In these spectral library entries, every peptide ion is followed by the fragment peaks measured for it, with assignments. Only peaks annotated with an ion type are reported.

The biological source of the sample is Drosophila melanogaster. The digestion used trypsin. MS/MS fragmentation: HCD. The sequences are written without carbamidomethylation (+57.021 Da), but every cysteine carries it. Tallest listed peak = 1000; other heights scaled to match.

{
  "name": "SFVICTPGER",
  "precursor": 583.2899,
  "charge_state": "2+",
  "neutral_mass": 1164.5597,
  "peak_mz": [102.056,120.081,158.093,175.120,185.166,207.114,213.160,235.109,274.123,334.177,441.210,458.237,541.275,559.286,701.307,702.290,719.317,832.401,931.469],
  "intensity": [42,249,34,269,207,873,80,1000,33,399,113,312,27,295,44,32,983,894,442],
  "ann": ["imm(E)","imm(F)","y1-NH3","y1","internal-VI-CO","a2","internal-VI","b2","internal-IC","b3","y4-NH3","y4","y5-H2O","y5","y6-H2O","y6-NH3","y6","y7","y8"]
}
Match confidence: 99%

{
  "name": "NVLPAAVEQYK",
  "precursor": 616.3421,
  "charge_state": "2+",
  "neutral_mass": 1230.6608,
  "peak_mz": [129.103,130.087,136.077,141.103,147.113,169.098,183.150,186.125,211.145,214.120,240.099,240.135,242.151,258.109,282.182,292.166,309.193,310.178,327.204,339.204,357.179,420.225,421.210,438.237,453.242,468.247,509.782,549.267,567.280,596.307,666.349,737.386,808.424,887.467,888.449,905.477,1018.562],
  "intensity": [53,14,27,114,32,172,23,926,18,793,24,87,16,18,21,14,54,62,281,74,20,42,34,78,119,49,23,34,121,95,68,168,155,29,32,1000,175],
  "ann": ["y1-H2O","y1-NH3","imm(Y)","internal-PA-CO","y1","internal-PA","internal-LP-CO","a2","internal-LP","b2","internal-EQ-H2O","internal-PAA","internal-AAV","internal-EQ","internal-LPA","y2-H2O","b3-H2O","y2","b3","internal-PAAV","internal-VEQ","y3-H2O","y3-NH3","y3","y8 2+","internal-PAAVE","y9 2+","y4-H2O","y4","internal-PAAVEQ","y5","y6","y7","y8-H2O","y8-NH3","y8","y9"]
}
Match confidence: 99%

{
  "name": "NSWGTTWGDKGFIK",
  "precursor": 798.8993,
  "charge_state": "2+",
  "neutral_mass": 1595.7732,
  "peak_mz": [120.081,129.103,130.087,147.113,159.092,174.088,202.083,246.125,260.198,274.120,327.147,345.157,370.153,388.162,427.175,464.289,592.385,698.360,764.434,790.384,950.517,1051.563,1152.604,1191.622,1209.630,1395.715],
  "intensity": [163,332,209,373,1000,194,232,54,133,56,60,66,145,193,63,158,292,121,376,89,369,359,211,99,646,143],
  "ann": ["imm(F)","y1-H2O","y1-NH3","y1","imm(W)","a2","b2","internal-SW-CO","y2","internal-SW","internal-WGT-H2O","internal-WGT","b3-H2O","b3","b4-H2O","y4","y5","y12 2+","y7","parent-NH3 2+","y8","y9","y10","y11-H2O","y11","y12"]
}
Match confidence: 99%